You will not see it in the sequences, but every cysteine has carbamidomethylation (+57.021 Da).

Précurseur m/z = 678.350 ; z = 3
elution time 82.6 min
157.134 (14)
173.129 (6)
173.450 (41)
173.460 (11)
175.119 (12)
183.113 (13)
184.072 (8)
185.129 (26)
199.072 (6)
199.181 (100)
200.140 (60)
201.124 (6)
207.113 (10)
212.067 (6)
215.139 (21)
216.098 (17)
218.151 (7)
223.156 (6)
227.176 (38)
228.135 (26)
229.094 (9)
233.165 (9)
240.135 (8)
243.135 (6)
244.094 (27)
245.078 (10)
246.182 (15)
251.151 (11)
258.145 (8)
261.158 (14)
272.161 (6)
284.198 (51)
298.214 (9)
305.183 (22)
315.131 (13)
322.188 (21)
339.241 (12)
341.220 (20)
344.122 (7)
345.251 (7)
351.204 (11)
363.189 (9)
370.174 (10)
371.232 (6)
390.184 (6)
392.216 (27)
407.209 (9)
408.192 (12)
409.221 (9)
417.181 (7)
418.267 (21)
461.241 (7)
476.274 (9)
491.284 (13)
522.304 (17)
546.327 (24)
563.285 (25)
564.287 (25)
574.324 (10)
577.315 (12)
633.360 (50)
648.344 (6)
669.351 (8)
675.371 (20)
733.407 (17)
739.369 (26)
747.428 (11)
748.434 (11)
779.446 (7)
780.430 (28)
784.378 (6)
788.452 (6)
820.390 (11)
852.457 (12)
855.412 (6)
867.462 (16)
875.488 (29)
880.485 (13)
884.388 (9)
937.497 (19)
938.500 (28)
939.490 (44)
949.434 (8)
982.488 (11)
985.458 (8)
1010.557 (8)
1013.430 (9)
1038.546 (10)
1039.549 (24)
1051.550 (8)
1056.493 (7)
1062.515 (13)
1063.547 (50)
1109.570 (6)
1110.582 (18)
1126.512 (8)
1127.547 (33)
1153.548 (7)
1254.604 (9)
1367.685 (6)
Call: SGLGTLHLTGNN[+0.9840]SFSGGSVVK
Confidence in the match: 0.95
Other candidates: none
Mods: deamidation on N12; Formula: C87H141N25O31; Theoretical neutral mass: 2032.0225 Da; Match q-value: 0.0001; Protein match: Peptidase S8/S53 domain-containing protein (HMPREF0397_0469, D5RB84); Position in protein: 538-558; Order not shown by the fragments: S1-L3, G4-H7, G10-N11, G16-S18, V20-K21
Assignments: 246.182 (y2), 345.251 (y3), 173.129 (y3²⁺), 546.327 (y6), 633.360 (y7), 780.430 (y8), 867.462 (y9), 982.488 (y10), 1153.548 (y12), 1254.604 (y13), 1367.685 (y14), 258.145 (b3), 779.446 (b8), 880.485 (b9), 1051.550 (b11), 240.135 (b3-H2O), 648.344 (b7-H2O)

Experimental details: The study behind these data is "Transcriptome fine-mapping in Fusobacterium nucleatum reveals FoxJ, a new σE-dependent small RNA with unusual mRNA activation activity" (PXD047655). Sample origin: Fusobacterium nucleatum subsp. nucleatum ATCC 23726. Gel band excision with in-gel trypsin digestion, or reduction/alkylation, acetone precipitation, Lys-C/trypsin digestion of total protein; nanoLC-MS/MS on Orbitrap Fusion ETD with EASY-nLC 1000; MaxQuant label-free quantification. Sample conditions: strain: ATCC 23726; material: cells; genome: NZ_CP028109.1. The digesting enzyme was trypsin. Recorded with HCD fragmentation (instrument: Orbitrap Fusion).